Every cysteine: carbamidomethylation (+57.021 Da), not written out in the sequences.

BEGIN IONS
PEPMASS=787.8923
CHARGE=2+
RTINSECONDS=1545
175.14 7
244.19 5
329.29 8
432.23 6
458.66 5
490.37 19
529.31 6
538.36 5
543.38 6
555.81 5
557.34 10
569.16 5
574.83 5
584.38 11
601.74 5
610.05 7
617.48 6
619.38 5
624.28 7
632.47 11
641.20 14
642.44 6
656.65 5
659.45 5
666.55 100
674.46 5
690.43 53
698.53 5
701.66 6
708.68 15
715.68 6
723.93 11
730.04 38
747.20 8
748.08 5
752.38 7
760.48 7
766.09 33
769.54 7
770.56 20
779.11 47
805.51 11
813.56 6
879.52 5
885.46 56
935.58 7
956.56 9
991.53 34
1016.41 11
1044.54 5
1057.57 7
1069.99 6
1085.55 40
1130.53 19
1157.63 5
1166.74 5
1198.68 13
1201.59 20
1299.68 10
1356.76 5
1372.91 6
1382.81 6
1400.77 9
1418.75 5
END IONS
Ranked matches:
  AGDIARGEDAELTTR [confident]
Modified residues: none
Peptide ends: one end was not made by the enzyme
Fragment annotation: y1 = 175.14 | b3 = 244.19 | a4 = 329.29 | y4 = 490.37 | b6 = 584.38 | y11²⁺ = 610.05 | y5 = 619.38 | b7-NH3 = 624.28 | y12²⁺ = 666.55 | y6 = 690.43 | y13²⁺ = 723.93 | b8-H2O = 752.38 | b8 = 770.56 | precursor-H2O²⁺ = 779.11 | y7 = 805.51 | b9 = 885.46 | b10 = 956.56 | y9 = 991.53 | a11 = 1057.57 | b11 = 1085.55 | y10-NH3 = 1130.53 | b12 = 1198.68 | y11-NH3 = 1201.59 | b13 = 1299.68 | b14-H2O = 1382.81 | b14 = 1400.77

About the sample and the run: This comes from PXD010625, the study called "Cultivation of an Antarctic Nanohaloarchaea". Cell pellet bead-beaten in RIPA buffer; proteins separated on 3-8% Tris-acetate gel, silver-stained, sliced by size range, reduced, alkylated, trypsin-digested in gel; nanoLC-MS/MS on Orbitrap Fusion Lumos. Recorded for this sample: run type: fraction series; organism: Candidatus Nanohaloarchaeum antarcticus with Halorubrum lacusprofundi (enrichment co-culture); material: cells (whole cell protein extract); extract: SDS-PAGE gel slice, in-gel trypsin digest; fraction: gel slice 95-175 kDa. Protease used: trypsin. Acquisition was done on Orbitrap Fusion Lumos. Fragments were measured at unit resolution, so match them within 0.5 m/z.